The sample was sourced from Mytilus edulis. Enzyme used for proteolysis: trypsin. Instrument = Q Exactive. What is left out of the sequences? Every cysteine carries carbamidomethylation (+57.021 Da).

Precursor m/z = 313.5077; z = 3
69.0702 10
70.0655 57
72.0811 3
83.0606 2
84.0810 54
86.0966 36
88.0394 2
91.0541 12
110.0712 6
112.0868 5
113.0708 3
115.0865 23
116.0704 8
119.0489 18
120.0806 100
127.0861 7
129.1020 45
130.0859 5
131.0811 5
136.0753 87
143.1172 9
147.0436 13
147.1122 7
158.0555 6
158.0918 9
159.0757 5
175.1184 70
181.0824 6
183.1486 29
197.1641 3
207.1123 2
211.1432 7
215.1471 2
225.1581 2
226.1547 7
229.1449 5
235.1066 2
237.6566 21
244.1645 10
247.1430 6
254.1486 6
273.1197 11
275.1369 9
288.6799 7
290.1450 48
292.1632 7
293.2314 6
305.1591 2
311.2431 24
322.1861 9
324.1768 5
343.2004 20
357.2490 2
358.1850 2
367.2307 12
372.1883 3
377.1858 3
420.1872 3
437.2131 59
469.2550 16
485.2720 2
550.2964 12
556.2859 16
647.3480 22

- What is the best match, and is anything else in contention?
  {"YKPIFDR": "very high, 99%"}

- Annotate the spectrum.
  70.0655 is imm. P, 84.0810 is imm. K-NH3, 86.0966 is imm. L/I, 88.0394 is imm. D, 112.0868 is imm. R-NH3, 120.0806 is imm. F, 136.0753 is imm. Y, 158.0918 is y(1)-NH3+, 175.1184 is y(1)+, 183.1486 is PI-CO internal, 211.1432 is PI internal, 226.1547 is KP internal, 273.1197 is y(2)-NH3+, 275.1369 is b(2)-NH3+, 290.1450 is y(2)+, 292.1632 is b(2)+, 324.1768 is y(5)++, 372.1883 is b(3)-NH3+, 420.1872 is y(3)-NH3+, 437.2131 is y(3)+, 485.2720 is b(4)-NH3+, 550.2964 is y(4)+, 647.3480 is y(5)+

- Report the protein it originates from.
  RHBDL1_2_3 (MEDL_54629, A0A8S3U9E9), residues 207 to 213.